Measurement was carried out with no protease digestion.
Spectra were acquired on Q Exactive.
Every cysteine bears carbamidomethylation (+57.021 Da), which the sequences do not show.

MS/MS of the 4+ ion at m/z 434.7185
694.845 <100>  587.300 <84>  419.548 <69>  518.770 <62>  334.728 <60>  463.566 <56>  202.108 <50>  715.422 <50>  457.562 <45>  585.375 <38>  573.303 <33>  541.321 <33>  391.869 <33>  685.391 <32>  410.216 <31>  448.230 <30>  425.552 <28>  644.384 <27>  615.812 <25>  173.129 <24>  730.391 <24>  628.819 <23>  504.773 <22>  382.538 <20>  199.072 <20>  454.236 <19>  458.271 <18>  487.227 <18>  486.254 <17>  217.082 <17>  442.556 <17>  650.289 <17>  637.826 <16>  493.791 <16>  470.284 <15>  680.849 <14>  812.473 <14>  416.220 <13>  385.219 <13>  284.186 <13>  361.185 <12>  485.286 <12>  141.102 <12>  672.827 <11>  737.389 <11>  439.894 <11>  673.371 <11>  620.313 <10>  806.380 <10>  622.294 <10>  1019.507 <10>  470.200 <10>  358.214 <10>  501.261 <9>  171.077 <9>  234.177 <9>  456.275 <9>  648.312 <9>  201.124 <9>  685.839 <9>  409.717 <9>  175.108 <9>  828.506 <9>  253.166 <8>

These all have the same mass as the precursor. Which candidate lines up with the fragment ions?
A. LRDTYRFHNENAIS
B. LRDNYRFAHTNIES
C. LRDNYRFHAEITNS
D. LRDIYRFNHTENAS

B (LRDNYRFAHTNIES). The matched b and y ions number 1 for A, 10 for B, 4 for C and 1 for D.

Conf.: high
Peak labels:
b3	385.219
b6(2+)	409.717
b8(2+)	518.770
b9(2+)	587.300
b9(3+)	391.869
b10(2+)	637.826
b10(3+)	425.552
b11(2+)	694.845
b11(3+)	463.566
b12(3+)	501.261
y2-H2O	217.082
b2-NH3	253.166
b8-NH3	1019.507
b10-H2O(2+)	628.819
b11-H2O(2+)	685.839